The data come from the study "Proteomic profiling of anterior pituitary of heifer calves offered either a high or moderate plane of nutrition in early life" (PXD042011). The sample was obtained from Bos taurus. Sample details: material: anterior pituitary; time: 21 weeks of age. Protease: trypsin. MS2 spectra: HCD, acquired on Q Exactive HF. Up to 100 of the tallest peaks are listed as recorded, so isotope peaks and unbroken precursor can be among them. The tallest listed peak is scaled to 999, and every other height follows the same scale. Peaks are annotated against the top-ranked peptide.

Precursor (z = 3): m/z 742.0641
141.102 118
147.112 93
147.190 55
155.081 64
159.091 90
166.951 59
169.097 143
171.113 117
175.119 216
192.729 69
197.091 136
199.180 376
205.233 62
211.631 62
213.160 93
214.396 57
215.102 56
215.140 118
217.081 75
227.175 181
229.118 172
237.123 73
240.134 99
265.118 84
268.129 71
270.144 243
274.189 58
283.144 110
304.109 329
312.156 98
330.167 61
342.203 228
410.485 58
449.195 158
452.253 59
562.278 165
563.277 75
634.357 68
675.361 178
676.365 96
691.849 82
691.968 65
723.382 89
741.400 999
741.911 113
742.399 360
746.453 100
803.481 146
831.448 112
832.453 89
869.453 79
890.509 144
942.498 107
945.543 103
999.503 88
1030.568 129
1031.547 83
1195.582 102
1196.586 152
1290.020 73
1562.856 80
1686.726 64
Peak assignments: 175.12 [y1 +R], 746.45 [y6], 803.48 [y7 +G], 890.51 [y8 +S], 999.50 [y17++], 227.18 [b2 +IL], 342.20 [b3 +D], 199.18 [a2]
Candidate: ILDFPARQETYSGPTLFLR
Confidence: very likely
Next best: -
Chemical formula: C103H158N26O29
Calculated mass: 2223.1688 Da
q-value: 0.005
From protein: sn-1-specific diacylglycerol lipase ABHD11 (ABHD11, Q3SZ73)
Species: Bos taurus
Order not shown by the fragments: F4-Y11, P14-L18